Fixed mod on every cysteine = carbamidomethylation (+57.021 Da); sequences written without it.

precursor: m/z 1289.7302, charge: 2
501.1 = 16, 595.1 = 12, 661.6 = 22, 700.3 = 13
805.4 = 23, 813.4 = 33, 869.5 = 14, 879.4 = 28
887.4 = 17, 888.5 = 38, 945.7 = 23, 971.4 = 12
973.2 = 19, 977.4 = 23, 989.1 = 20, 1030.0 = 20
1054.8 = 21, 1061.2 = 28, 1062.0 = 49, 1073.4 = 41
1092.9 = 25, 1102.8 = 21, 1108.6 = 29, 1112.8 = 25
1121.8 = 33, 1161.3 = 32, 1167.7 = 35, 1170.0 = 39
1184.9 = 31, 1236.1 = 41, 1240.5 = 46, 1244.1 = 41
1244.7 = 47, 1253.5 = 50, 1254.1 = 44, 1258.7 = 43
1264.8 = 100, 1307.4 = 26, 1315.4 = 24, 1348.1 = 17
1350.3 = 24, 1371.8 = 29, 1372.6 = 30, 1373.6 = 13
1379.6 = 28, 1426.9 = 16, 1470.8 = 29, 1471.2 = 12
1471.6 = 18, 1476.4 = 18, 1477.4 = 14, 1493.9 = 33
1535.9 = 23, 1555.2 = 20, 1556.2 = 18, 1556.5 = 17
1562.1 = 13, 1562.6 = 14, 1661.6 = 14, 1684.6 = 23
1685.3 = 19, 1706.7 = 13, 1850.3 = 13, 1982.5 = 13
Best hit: PFGIDNTDFTVLAGLVLAVLLYVK (prob. 90%)
Formula: C124H196N26O33
Theoretical neutral mass: 2577.4458 Da
Precursor mass error: +0.0 ppm
Matched intensity: 13%
Bond coverage: 5 of 23
Taxon: Saccharomyces cerevisiae
Precursor neutral mass: 2577.446 Da
Marked peaks: 805.4 y7; 1258.7 y12; 1371.8 y13; 1470.8 y14; 1167.7 y22^2; 1108.6 b10; 1372.6 y13 iso1

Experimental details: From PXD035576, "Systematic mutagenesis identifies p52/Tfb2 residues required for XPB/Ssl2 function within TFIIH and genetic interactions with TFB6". The biological source of the sample is Saccharomyces cerevisiae. The proteins were cleaved with trypsin. Analysis was carried out on Orbitrap Eclipse. Fragment tolerance: 0.5 m/z.